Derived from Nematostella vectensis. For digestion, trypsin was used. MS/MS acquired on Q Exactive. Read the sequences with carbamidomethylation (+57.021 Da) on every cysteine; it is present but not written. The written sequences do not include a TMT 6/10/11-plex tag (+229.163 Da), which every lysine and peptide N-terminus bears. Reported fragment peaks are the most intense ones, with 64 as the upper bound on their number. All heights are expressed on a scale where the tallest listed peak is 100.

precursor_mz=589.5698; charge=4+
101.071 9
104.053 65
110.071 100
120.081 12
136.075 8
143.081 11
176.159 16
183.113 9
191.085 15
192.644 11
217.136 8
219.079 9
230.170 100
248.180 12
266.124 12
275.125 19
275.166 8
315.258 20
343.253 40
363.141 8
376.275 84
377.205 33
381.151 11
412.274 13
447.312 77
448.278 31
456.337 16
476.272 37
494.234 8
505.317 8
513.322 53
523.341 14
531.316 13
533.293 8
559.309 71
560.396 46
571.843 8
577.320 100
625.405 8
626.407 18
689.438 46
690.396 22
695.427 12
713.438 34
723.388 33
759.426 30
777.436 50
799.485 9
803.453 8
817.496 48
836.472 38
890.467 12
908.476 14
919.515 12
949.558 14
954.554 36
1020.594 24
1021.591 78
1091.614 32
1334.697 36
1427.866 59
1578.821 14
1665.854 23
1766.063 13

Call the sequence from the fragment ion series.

The precursor has m/z 589.5698 and charge 4+, which gives a neutral mass of 2354.250 Da.

y series from the C-terminal end, starting value H2O + H+ (19.018):
y1 376.275: +357.257 = K(+229.16)
y2 447.312: +71.037 = A
y3 560.396: +113.084 = L/I
y4 689.438: +129.042 = E
y5 817.496: +128.058 = Q
y6 954.554: +137.058 = H
y7 1091.614: +137.060 = H
y9 1334.697: +243.083 = a gap that fits D + Q, or E + N, or G + W (order open)
y11 1578.821: +244.124 = a gap that fits F + P, or L/I + M (order open)
y12 1665.854: +87.033 = S
Final y -> MH+: 689.40 = an unresolved gap

b ladder (N-terminus first), start = proton (1.007):
b1 377.205: +376.198 = M(+15.99) with the terminal +229.16
b2 476.272: +99.067 = V
b3 577.320: +101.048 = T
b5 777.436: +200.116 = a gap that fits L/I + S, or T + V (order open)
b6 908.476: +131.040 = M

Joining the ladders at b 577.320 and y 1665.854: 113.09 = L/I
Joining the ladders at b 908.476 and y 1334.697: 113.09 = L/I

What the steps support is M(ox)VTLSML[gap 243.083]HHQELAK; they leave the rest open. Mass does not tell L from I, so L stands for either.

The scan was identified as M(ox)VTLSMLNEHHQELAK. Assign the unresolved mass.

243.083 Da is NE, whose residues add up to 243.086.
The peptide's calculated mass is 2354.249 Da.

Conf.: 99%
Interpreted peaks:
* 376.275 = y1
* 447.312 = y2
* 560.396 = y3
* 689.438 = y4
* 817.496 = y5
* 954.554 = y6
* 1091.614 = y7
* 1334.697 = y9
* 1578.821 = y11
* 1665.854 = y12
* 377.205 = b1
* 476.272 = b2
* 577.320 = b3
* 777.436 = b5
* 908.476 = b6
* 799.485 = y5-18
* 412.274 = b2-64
* 513.322 = b3-64
* 559.309 = b3-18
* 626.407 = b4-64
* 713.438 = b5-64
* 759.426 = b5-18
* 890.467 = b6-18
* 448.278 = a2
* 191.085 = internal SM-28
* 219.079 = internal SM
* 266.124 = internal HQ
* 275.125 = internal HH
* 363.141 = internal NEH-18
* 381.151 = internal NEH
* 494.234 = internal LNEH
* 101.071 = Q immonium
* 104.053 = M immonium
* 110.071 = H immonium
* 230.170 = tag ion